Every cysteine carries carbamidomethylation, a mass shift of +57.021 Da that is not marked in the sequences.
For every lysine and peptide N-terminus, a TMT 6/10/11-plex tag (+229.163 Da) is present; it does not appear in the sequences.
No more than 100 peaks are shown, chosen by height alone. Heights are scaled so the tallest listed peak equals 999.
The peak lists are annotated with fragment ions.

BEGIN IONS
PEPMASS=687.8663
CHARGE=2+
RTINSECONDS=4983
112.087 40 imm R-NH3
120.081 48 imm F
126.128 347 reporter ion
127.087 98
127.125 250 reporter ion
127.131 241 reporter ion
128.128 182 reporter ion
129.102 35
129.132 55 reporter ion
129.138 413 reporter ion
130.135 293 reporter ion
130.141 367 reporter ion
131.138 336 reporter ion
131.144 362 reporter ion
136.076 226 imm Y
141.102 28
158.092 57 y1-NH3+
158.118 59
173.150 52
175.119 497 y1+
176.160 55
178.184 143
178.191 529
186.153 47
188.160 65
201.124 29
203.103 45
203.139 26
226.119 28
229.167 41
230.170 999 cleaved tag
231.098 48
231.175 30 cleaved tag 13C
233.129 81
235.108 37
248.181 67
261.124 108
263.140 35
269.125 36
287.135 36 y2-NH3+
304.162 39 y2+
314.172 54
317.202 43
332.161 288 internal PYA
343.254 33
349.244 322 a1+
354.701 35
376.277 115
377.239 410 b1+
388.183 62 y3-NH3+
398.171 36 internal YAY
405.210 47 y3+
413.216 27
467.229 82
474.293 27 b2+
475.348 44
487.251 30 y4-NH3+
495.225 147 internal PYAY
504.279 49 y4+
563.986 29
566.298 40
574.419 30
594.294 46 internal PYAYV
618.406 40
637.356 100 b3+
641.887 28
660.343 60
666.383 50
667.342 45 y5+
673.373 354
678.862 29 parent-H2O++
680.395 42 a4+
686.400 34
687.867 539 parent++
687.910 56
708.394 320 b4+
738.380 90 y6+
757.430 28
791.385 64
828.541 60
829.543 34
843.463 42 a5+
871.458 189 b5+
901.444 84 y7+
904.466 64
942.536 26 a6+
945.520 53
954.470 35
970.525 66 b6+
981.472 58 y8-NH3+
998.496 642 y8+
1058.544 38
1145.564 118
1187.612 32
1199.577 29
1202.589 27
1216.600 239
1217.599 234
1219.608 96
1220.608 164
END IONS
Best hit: FPYAYVTER (prob. 0.99)
Mods: only the fixed ones
Molecular formula: C63[13C]4H96N13[15N]O17
Precursor mass error: -0.1 ppm
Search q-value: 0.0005
Protein's organism: Homo sapiens
Precursor neutral mass: 1373.718 Da

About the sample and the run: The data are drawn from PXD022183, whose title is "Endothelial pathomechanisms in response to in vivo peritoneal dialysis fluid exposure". Taxonomy: Homo sapiens. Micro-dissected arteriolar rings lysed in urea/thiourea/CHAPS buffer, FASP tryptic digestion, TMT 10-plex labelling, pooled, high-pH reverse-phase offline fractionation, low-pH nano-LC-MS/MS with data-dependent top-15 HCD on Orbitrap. Digested with trypsin. The peptide ions were fragmented by HCD; the mass spectrometer was Q Exactive.